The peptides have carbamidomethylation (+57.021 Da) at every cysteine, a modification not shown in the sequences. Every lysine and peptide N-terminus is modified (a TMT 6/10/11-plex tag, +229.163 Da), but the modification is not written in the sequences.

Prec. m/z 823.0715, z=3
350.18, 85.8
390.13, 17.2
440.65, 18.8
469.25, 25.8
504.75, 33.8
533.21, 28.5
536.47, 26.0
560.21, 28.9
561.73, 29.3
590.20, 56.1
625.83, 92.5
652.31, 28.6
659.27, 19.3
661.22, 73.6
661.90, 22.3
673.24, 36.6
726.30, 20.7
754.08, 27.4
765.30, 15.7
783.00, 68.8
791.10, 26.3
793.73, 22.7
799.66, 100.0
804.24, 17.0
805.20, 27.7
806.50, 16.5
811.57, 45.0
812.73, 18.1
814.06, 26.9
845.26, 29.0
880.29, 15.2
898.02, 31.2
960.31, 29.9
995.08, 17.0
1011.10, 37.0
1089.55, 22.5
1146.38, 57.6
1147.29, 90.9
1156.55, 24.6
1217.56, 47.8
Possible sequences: {"STPHLDGAGGGAAGEDGDLGLGSAR": "confident, 99%"}
Molecular formula: C98[13C]4H164N31[15N]O39
Monoisotopic mass: 2466.1938 Da
Error: -0.5 ppm
Matched intensity: 59%
Cleavages seen: 14 of 24
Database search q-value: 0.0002
Source protein: Leucine-rich repeat and fibronectin type III domain-containing protein 1 (LRFN1, Q9P244)
Residues: 731-755
Precursor neutral mass: 2466.193 Da
Residues whose order the peaks leave open: S1-L5, G14-E15, G17-D18, G20-A24
Fragment ions: {"b12 2+": 625.83, "b24 2+": 1147.29, "b13 2+": 661.22, "y12": 1146.38, "b11 2+": 590.20, "y13": 1217.56, "b16 2+": 811.57, "y7": 673.24, "b8 2+": 504.75, "b18 2+": 898.02, "y10": 960.31, "b10 2+": 561.73, "y9": 845.26, "y6": 560.21, "b4 or b13-H2O 2+": 652.31, "b9 2+": 533.21, "b15 2+": 754.08, "b7 2+": 469.25, "b6 2+": 440.65, "y4 or a2": 390.13, "b5": 765.30, "b6": 880.29}

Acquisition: Species sampled: Homo sapiens. Doxycycline-induced AT1R-APEX cells, biotin-phenol/H2O2 labeling, TCA precipitation, streptavidin enrichment, LysC/trypsin on-bead digestion, SL-TMT labeling and pooling, Sep-Pak C18; Orbitrap Fusion / Fusion Lumos LC-MS/MS. Conditions of this sample: material: cells (streptavidin-enriched proximity-labeled proteins); genotype: doxycycline-inducible AT1R-APEX overexpression; extract: biotin-streptavidin enrichment; method: TMT multiplexed labeling, Orbitrap. enzyme=trypsin. How were the ions fragmented? By CID. Fragment m/z values are accurate only to about 0.5.